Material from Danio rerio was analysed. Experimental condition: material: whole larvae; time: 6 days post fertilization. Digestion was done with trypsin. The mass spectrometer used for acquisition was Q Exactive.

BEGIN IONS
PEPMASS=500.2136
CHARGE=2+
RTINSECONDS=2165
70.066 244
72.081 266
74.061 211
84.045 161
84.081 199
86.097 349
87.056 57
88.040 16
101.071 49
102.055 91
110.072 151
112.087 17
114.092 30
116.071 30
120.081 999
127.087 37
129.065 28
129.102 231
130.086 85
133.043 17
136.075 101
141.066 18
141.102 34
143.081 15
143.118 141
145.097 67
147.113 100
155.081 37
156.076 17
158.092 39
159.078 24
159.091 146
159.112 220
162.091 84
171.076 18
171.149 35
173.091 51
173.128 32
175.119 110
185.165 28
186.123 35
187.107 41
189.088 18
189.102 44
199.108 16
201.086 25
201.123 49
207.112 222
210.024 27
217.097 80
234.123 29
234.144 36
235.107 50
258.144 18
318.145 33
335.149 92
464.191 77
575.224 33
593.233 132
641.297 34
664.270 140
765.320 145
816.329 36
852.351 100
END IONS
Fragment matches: y1 +R at 175.119 | y2 +C[Carbamidomethyl] at 335.149 | y3 +E at 464.191 | y4 +E at 593.233 | y5 +A at 664.270 | y6 +T at 765.320 | y7 +S at 852.351 | b2 +FS at 235.107 | y1-NH3 at 158.092 | y4-H2O at 575.224 | b2-H2O at 217.097 | b3-H2O at 318.145 | a2 at 207.112 | imm. T at 74.061 | imm. E-H2O at 84.045 | imm. E at 102.055 | imm. R-NH3 at 112.087 | imm. F at 120.081 | imm. C(cam) at 133.043
Top hit: FSTAEEC[Carbamidomethyl]R (confident, 99%)
Modifications: carbamidomethylation on C7
Monoisotopic mass: 998.4127 Da
Error: -0.1 ppm
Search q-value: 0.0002
Residues whose order the peaks leave open: none